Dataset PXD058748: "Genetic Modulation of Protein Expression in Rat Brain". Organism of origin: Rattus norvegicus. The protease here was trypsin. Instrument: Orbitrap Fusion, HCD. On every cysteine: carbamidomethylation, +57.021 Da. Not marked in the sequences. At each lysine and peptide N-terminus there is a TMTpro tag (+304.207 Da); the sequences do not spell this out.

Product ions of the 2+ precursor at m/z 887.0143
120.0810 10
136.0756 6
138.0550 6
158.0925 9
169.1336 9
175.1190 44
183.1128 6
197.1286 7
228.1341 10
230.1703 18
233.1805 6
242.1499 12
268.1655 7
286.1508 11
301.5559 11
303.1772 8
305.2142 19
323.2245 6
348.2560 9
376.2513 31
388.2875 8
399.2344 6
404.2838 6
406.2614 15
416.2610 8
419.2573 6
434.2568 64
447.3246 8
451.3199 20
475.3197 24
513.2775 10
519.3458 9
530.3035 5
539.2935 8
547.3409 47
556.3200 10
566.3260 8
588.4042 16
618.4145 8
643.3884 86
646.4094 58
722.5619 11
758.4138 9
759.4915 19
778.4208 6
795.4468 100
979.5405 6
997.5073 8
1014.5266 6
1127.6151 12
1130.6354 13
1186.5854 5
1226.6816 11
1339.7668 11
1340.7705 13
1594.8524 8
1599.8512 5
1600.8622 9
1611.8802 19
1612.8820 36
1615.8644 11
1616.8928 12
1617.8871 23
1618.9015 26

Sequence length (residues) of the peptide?
Residue count: 13.

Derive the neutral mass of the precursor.
Evaluating 2 × (m/z − 1.00728) gives 1772.014 Da.

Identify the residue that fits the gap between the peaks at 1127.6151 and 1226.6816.
Gap: 99.0665 | Match: valine (V) | Residue mass: 99.0684

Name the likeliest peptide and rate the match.
ELVLQGADINLQR
Assignment confidence: firm

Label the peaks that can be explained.
y1-NH3	158.0925
y1	175.1190
IN internal	228.1341
LQ internal	242.1499
y2-NH3	286.1508
y2	303.1772
cleaved tag	305.2142
y3-NH3	399.2344
a1	406.2614
y3	416.2610
b1	434.2568
y4-NH3	513.2775
a2	519.3458
y4	530.3035
b2	547.3409
a3	618.4145
y5	643.3884
b3	646.4094
y6	758.4138
b4	759.4915
y9-NH3	997.5073
y9	1014.5266
y10	1127.6151
b8	1130.6354
y11	1226.6816
y12	1339.7668
y12 isotope	1340.7705